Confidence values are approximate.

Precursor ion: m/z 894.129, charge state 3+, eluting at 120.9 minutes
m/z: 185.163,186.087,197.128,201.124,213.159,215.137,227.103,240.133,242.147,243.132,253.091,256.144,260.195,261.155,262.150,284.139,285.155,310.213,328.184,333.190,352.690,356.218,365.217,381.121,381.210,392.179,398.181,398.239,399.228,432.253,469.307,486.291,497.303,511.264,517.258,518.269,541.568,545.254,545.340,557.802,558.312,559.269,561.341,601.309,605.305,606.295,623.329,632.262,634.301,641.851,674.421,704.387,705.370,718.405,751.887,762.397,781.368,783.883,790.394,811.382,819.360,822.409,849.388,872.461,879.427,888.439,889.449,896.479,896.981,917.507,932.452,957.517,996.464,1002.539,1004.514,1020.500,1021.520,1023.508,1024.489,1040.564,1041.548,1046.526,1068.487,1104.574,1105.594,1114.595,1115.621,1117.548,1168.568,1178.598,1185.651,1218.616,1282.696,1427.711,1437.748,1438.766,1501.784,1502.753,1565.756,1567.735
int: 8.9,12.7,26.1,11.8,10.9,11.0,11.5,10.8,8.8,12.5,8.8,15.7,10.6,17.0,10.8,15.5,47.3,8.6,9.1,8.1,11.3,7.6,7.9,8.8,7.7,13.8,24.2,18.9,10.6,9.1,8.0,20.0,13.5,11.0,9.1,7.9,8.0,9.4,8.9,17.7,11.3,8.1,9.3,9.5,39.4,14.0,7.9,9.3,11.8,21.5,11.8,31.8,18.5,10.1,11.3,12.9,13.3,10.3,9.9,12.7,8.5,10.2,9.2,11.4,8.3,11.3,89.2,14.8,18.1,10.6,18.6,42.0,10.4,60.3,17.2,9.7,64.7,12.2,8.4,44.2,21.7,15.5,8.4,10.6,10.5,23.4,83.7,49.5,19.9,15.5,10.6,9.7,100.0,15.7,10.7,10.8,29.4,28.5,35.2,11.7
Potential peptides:
1. HDPVGVVGQIIPWNFPLLM[Oxidation]AM[Oxidation]WK: 90%
Modified residues: oxidation on M19 and oxidation on M21
Elemental formula: C127H190N30O30S2
Share of listed intensity explained: 36%
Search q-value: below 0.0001
Source protein: Aldehyde dehydrogenase (BATR1942_08325, A0ABM5LXD2)
Species: Bacillus atrophaeus
Order not fixed by the main ion series: H1-D2, P3-V6, G8-Q9, P12-N14, P16-L17, L18-M21, W22-K23
Ions assigned:
| m/z | ion |
|---|---|
| 253.091 | b2 |
| 285.155 | int(VGQ) |
| 333.190 | y2 |
| 352.690 | b7++ |
| 398.181 | int(PWN) |
| 398.239 | int(VGQI) |
| 511.264 | y8++ |
| 558.312 | b11++ |
| 605.305 | b6 |
| 634.301 | y5-CH4SO |
| 811.382 | y6 |
| 888.439 | precursor-NH3+++ |
| 889.449 | b9 |
| 896.479 | y14++ |
| 896.981 | y14++ M+1 |
| 957.517 | y8-CH4SO |
| 1002.539 | b10 |
| 1021.520 | y8 |
| 1115.621 | b11 |
| 1168.568 | y9 |
| 1565.756 | y12 |

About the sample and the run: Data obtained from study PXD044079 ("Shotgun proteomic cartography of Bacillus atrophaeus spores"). The biological source of the sample is Bacillus atrophaeus ATCC 9372. The sample: strain: ATCC 9372; material: spores; extract: SDS-PAGE single band, trypsin digest. Enzyme used for proteolysis: trypsin. Instrument | Q Exactive HF.